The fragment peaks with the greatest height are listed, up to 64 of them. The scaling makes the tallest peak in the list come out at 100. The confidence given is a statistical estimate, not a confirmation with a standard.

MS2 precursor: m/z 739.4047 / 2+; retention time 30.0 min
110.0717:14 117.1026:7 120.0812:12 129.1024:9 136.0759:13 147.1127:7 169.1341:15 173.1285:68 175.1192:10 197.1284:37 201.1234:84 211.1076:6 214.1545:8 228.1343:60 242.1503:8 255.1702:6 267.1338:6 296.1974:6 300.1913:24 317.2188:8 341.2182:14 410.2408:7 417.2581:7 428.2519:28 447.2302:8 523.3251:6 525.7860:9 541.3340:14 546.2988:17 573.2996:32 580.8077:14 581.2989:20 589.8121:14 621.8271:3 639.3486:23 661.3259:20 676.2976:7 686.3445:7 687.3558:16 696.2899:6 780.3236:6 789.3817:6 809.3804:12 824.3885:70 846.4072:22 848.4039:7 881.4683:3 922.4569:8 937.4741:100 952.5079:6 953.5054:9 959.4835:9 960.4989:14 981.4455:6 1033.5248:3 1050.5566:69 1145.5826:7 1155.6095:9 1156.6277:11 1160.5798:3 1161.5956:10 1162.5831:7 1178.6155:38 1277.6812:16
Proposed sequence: SIVQIIYDENRK
Estimated probability: 90%
Alternative assignments: SLVQIIYDENRK (confidence 5%)
Leucine and isoleucine cannot be told apart here.
PTMs: none; Elemental formula: C65H108N18O21; Calculated monoisotopic mass: 1476.7936 Da; Matched intensity: 69%; Backbone bonds with an ion: 9 of 11; Residues the ladder does not order: S1-I2, N10-R11
Peak annotations (best match): y1 +K (147.1127), y3 +NR (417.2581), y4 +E (546.2988), y5 +D (661.3259), y6 +Y (824.3885), y7 +I (937.4741), y8 +I (1050.5566), y8++ (525.7860), y9 +Q (1178.6155), y9++ (589.8121), y10 +V (1277.6812), y10++ (639.3486), b2 +SI (201.1234), b3 +V (300.1913), b4 +Q (428.2519), b5 +I (541.3340), y1-H2O (129.1024), y8-NH3 (1033.5248), y9-NH3 (1161.5956), y9-H2O++ (580.8077), y9-NH3++ (581.2989), b4-H2O (410.2408), b5-H2O (523.3251), a2 (173.1285), internal QI-CO (214.1545), internal VQ (228.1343), internal QI (242.1503), internal IVQ (341.2182), imm. Y (136.0759)

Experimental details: Source species: Homo sapiens. The sample: run type: fraction series; strain: Hep3B; material: cells; health: hepatocellular carcinoma; method: Q Exactive, data-dependent LC-MS/MS; fraction: fraction 8. Dissociation method: HCD.